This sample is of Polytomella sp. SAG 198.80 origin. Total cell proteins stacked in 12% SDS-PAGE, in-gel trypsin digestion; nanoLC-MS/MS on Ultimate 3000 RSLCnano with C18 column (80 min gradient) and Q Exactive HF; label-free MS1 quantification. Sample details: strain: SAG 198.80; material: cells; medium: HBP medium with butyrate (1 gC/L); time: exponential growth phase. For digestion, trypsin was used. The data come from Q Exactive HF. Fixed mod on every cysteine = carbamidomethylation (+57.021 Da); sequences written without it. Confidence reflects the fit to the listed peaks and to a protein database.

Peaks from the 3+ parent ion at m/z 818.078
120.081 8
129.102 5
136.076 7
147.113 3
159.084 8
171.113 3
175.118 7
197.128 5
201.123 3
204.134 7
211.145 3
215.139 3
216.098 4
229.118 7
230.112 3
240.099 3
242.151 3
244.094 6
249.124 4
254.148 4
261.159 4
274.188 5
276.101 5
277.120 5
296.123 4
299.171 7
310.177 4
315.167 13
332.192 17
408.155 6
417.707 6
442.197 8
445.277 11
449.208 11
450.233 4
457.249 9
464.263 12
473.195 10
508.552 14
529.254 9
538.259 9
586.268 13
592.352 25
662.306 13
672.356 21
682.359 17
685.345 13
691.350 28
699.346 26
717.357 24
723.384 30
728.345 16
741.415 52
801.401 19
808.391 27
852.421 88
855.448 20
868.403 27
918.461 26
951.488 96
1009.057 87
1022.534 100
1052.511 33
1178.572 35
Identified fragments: y1+ (147.113), y2+ (204.134), y3+ (332.192), y4+ (445.277), y5+ (592.352), y6+ (723.384), y7+ (852.421), y8+ (951.488), y9+ (1022.534), b2+ (171.113), b8+ (717.357), y1-H2O+ (129.102), y3-NH3+ (315.167), y7-H2O++ (417.707), b8-H2O+ (699.346), int LS (201.123), int GGT (216.098), int VE (229.118), int SAA (230.112), int IQ (242.151), int NE (244.094), int FI (261.159), int QAV (299.171), imm. F (120.081)
Candidate sequences: {"IGGTMTGVLSAANEQAVEMFIQGK": "fairly confident, 90%"}
Monoisotopic mass: 2451.2138 Da | Cleavages seen: 11 of 23 | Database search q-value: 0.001 | Protein match: 1-deoxy-D-xylulose-5-phosphate reductoisomerase (PPAR00522_LOCUS13279, A0A7S0YID7) | Measured neutral mass: 2451.212 Da | Order taken from the database: I1-G2, G3-V8, L9-Q15